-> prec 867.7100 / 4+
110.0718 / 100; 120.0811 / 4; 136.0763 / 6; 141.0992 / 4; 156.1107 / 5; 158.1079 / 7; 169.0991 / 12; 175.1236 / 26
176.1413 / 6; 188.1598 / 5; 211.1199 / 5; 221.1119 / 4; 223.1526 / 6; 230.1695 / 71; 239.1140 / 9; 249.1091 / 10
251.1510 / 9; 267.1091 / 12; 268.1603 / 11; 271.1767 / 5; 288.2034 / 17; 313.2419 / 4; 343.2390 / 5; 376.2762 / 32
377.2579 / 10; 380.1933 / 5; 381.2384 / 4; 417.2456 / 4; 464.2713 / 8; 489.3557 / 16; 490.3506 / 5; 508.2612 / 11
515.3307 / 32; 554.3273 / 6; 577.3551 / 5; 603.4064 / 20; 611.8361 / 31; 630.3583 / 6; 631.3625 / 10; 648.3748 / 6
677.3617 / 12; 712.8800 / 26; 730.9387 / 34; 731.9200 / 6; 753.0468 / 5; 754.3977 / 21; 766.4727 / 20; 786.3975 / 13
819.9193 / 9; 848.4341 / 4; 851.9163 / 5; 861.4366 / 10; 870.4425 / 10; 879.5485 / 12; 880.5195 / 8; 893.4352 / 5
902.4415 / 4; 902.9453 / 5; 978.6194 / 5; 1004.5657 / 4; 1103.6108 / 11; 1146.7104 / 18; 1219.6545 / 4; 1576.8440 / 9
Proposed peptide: (tmt)-YDK(tmt)IEDMAM(ox)M(ox)THLHEPGVLYNLK(tmt) [fairly confident]; (tmt)-YDK(tmt)IEDMAM(ox)MTHLHEP(ox)GVLYNLK(tmt) [doubtful]
Same sequence; the site is what is uncertain.
Mods: a TMT 6/10/11-plex tag on the N-terminus, a TMT 6/10/11-plex tag on K3, oxidation on M9, oxidation on M10 and a TMT 6/10/11-plex tag on K23; Monoisotopic mass: 3466.7907 Da; Precursor mass error: +5.8 ppm; Share of listed intensity explained: 49%; Backbone bonds with an ion: 13 of 22; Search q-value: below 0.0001; Protein: Myosin-8 (Myh8, P13542); Organism: Mus musculus; Order not shown by the fragments: Y1-D2, K3-I4, M10-H14, E15-V18
Marked peaks for the leading candidate:
110.0718  immonium H
136.0763  immonium Y
230.1695  intact tag
376.2762  y1
380.1933  internal LHE
489.3557  y2
508.2612  b2
554.3273  b5++
603.4064  y3
611.8361  b6++
631.3625  y9++
677.3617  b7++
712.8800  b8++
766.4727  y4
786.3975  b9++
879.5485  y5
978.6194  b4

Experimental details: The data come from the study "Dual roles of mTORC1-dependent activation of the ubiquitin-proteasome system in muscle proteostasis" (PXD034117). This sample is of Mus musculus origin. Proteomics of mouse muscle with chronic mTORC1 stimulation through muscle-specific Tsc1 deletion, with or without PKB/Akt stimulation, compared with controls. The study tests how mTORC1 drives ubiquitin-proteasome system stimulation and muscle atrophy. The sample: material: skeletal muscle. Digestion enzyme: trypsin. The mass spectrometer was Q Exactive HF.